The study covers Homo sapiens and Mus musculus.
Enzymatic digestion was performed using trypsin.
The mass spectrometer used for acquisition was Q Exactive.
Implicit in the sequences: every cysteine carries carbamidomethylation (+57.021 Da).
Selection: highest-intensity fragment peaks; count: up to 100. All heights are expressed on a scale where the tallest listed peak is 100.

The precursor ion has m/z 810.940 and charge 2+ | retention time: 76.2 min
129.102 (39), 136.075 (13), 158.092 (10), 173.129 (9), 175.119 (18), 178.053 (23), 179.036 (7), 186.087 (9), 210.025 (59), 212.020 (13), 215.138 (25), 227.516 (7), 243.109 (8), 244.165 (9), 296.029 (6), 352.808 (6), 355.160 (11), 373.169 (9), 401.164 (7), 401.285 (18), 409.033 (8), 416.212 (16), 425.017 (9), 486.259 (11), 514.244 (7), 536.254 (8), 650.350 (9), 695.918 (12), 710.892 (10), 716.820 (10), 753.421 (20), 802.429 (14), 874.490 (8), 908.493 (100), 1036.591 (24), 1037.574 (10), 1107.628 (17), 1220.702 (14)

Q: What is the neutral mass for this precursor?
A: Result 1619.865 Da; calc: (m/z − 1.00728) × 2.

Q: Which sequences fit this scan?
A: DN(deam)GLLAKPTHGDIIR (98%)

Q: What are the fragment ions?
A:
175.119 → y1
401.285 → y3
908.493 → y8
1036.591 → y9
1107.628 → y10
1220.702 → y11
695.918 → y13 2+
753.421 → y14 2+
401.164 → b4
514.244 → b5
158.092 → y1-NH3
373.169 → a4
802.429 → precursor-NH3 2+

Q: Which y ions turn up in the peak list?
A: y1, y3, y8, y9, y10, y11, y13 and y14.

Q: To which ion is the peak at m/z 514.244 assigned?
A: Ion: b5. m/z: 514.244. Corresponds to the first 5 residues (DNGLL), charge 1+.